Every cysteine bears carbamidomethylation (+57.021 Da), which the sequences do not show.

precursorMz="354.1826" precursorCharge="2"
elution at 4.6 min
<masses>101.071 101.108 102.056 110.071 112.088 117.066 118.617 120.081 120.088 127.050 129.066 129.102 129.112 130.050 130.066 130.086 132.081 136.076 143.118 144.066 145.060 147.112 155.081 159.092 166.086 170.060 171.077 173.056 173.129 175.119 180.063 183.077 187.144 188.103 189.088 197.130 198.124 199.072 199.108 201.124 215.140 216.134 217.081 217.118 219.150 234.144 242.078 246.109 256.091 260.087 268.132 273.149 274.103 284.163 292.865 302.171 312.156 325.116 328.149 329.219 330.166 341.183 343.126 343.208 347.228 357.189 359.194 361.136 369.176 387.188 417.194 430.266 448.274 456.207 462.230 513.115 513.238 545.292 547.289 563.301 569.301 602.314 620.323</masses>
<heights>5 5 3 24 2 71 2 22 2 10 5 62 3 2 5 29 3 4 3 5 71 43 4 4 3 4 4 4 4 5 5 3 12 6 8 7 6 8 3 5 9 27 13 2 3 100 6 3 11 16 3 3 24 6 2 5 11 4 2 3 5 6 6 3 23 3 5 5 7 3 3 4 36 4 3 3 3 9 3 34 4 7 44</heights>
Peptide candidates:
1. SGDTLSK [almost certain]
Molecular formula: C28H50N8O13
Bonds covered: 6 of 6
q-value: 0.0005
Measured neutral mass: 706.351 Da
Interpreted peaks: 101.108 = imm(K) | 117.066 = a2 | 127.050 = b2-H2O | 129.102 = y1-H2O | 130.086 = y1-NH3 | 145.060 = b2 | 147.112 = y1 | 173.056 = GD internal | 173.129 = LS-CO internal | 187.144 = TL-CO internal | 189.088 = DT-CO internal | 197.130 = TL-H2O internal | 199.072 = DT-H2O internal | 201.124 = LS internal | 215.140 = TL internal | 216.134 = y2-H2O | 217.081 = DT internal | 217.118 = y2-NH3 | 234.144 = y2 | 242.078 = b3-H2O | 256.091 = GDT-H2O internal | 260.087 = b3 | 273.149 = y5-H2O 2+ | 274.103 = GDT internal | 302.171 = TLS internal | 312.156 = DTL-H2O internal | 329.219 = y3-H2O | 330.166 = DTL internal | 343.126 = b4-H2O | 347.228 = y3 | 361.136 = b4 | 387.188 = GDTL internal | 417.194 = DTLS internal | 430.266 = y4-H2O | 448.274 = y4 | 456.207 = b5-H2O | 545.292 = y5-H2O | 563.301 = y5 | 602.314 = y6-H2O | 620.323 = y6

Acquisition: Digestion of the proteins employed trypsin. The instrument was Q Exactive, and the fragmentation method was HCD.